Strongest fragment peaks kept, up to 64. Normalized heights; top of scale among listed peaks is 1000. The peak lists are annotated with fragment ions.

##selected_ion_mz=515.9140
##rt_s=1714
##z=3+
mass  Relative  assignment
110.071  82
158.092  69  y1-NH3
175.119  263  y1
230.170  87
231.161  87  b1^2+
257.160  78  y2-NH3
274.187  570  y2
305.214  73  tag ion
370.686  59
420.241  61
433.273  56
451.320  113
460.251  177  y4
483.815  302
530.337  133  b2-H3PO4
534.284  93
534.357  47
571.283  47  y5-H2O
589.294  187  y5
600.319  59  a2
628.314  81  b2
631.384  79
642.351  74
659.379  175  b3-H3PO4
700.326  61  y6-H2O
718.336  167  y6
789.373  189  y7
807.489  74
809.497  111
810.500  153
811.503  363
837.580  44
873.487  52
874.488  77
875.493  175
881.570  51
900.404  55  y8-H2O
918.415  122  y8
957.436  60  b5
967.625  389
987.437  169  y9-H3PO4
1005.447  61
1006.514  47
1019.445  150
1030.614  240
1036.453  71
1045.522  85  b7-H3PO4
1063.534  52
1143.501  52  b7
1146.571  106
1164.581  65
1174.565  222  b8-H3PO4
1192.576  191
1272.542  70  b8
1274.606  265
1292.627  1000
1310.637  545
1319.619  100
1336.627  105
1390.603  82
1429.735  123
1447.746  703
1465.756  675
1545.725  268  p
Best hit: (+304.21)-RS(+79.97)EAEEGEVR, 0.99
Modifications: a TMTpro tag on the N-terminus and phosphorylation on S2; Precursor error: +2.9 ppm; Matched intensity: 33%; Bonds covered: 9 of 9; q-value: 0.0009; Neutral mass: 1544.720 Da; Order not fixed by the main ion series: none

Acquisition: The sample was taken from Mus musculus. Conditions of this sample: material: chondrocytes; extract: phosphopeptide enriched (Fe-NTA); fraction: 08. Protein digestion was performed with trypsin. Data acquired on Orbitrap Fusion Lumos.